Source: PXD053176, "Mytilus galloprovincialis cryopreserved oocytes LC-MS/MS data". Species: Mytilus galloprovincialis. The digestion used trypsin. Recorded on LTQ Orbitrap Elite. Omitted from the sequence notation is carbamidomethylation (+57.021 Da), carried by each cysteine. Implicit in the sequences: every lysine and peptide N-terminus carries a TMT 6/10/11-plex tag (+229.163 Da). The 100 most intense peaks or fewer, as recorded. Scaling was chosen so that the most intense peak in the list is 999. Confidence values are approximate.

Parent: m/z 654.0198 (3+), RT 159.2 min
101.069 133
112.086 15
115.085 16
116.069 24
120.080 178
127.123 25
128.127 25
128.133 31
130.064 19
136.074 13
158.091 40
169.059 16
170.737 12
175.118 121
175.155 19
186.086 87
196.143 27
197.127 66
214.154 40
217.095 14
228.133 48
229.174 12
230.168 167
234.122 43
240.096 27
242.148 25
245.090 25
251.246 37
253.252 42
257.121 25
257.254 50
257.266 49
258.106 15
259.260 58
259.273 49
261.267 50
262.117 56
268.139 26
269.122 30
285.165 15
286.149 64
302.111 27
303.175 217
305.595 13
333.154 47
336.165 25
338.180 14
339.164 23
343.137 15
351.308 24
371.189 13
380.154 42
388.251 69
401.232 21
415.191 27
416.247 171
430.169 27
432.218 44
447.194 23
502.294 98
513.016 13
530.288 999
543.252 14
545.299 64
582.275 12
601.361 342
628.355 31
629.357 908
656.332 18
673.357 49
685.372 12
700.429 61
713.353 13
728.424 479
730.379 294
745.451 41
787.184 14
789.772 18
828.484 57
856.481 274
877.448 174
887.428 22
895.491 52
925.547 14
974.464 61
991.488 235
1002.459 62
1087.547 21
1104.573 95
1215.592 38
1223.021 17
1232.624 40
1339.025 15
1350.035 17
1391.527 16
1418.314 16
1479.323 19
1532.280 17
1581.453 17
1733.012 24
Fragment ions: 175.118 is y1 +R; 303.175 is y2 +Q; 432.218 is y3 +E; 545.299 is y4 +I; 673.357 is y5 +Q; 730.379 is y6 +G; 877.448 is y7 +F; 991.488 is y8 +N; 1104.573 is y9 +I; 1232.624 is y10 +Q; 416.247 is b1 +W; 530.288 is b2 +N; 629.357 is b3 +V; 728.424 is b4 +V; 856.481 is b5 +Q; 158.091 is y1-NH3; 285.165 is y2-H2O; 286.149 is y2-NH3; 415.191 is y3-NH3; 656.332 is y5-NH3; 713.353 is y6-NH3; 974.464 is y8-NH3; 1087.547 is y9-NH3; 1215.592 is y10-NH3; 388.251 is a1; 502.294 is a2; 601.361 is a3; 700.429 is a4; 828.484 is a5; 186.086 is int. GQ; 214.154 is int. QI-CO; 228.133 is int. VQ; 234.122 is int. NF-CO; 240.096 is int. EQ-H2O; 242.148 is int. QI; 258.106 is int. EQ; 262.117 is int. NF; 333.154 is int. FGQ; 371.189 is int. QIE; 447.194 is int. NFGQ; 101.069 is Imm-Q; 112.086 is Imm-R-NH3; 120.080 is Imm-F; 230.168 is intact tag; 127.123 is reporter; 128.127 is reporter; 128.133 is reporter
Hits: {"WNVVQINFGQIEQR": "99%"}
Chemical formula: C86[13C]4H139N24[15N]O24
Calculated mass: 1959.0529 Da
Precursor error: -7.8 ppm
Bond coverage: 13 of 13
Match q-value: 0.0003
Protein: Uncharacterized protein (MGAL_10B050894, A0A8B6H2S7)
Location: 153-166
Neutral mass: 1959.038 Da
Order taken from the database: none